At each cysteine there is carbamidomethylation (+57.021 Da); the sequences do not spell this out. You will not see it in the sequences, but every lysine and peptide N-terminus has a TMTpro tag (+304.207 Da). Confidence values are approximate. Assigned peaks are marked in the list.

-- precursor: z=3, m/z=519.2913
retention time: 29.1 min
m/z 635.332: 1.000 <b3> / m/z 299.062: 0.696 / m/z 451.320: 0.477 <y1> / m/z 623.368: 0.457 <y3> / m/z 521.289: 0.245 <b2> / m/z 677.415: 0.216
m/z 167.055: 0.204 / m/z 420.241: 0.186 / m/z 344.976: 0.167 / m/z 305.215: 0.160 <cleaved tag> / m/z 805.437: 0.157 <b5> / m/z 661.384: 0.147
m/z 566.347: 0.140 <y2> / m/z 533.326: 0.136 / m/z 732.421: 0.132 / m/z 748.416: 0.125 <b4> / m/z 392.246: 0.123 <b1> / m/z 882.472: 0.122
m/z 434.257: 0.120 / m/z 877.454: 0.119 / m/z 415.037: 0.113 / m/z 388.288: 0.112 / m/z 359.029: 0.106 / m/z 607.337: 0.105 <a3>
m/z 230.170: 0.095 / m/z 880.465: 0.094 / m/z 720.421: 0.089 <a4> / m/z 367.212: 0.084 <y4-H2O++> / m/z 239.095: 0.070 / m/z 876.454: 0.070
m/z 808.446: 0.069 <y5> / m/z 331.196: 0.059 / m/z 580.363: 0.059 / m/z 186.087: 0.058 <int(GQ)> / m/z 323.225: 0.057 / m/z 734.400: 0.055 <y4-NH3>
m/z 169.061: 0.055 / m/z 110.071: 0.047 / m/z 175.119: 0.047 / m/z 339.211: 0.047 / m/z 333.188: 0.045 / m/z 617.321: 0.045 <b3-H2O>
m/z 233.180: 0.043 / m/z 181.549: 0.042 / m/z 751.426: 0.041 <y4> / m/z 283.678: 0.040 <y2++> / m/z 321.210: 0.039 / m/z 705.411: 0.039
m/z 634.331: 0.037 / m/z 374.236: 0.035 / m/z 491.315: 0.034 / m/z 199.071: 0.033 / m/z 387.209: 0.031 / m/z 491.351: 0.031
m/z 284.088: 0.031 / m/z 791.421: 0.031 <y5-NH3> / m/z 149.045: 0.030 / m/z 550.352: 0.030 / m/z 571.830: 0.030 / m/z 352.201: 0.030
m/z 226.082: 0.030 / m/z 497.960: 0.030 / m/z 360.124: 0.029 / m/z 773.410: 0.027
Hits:
- SENLGQGDK [99%]
Chemical formula: C53[13C]14H112N14[15N]4O23 | Theoretical neutral mass: 1554.8499 Da | Precursor mass error: +1.4 ppm | Share of listed intensity explained: 47% | Source protein: Replication protein A 70 kDa DNA-binding subunit (Rpa1, Q8VEE4) | Protein's organism: Mus musculus

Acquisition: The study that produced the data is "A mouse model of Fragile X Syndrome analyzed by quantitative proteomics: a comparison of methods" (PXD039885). The sample under study is from Mus musculus. Conditions of this sample: material: cerebellum; tmt mix: wild type and Fmr1 knockout. The sample was digested using trypsin. Run on Orbitrap Eclipse, fragmented with HCD.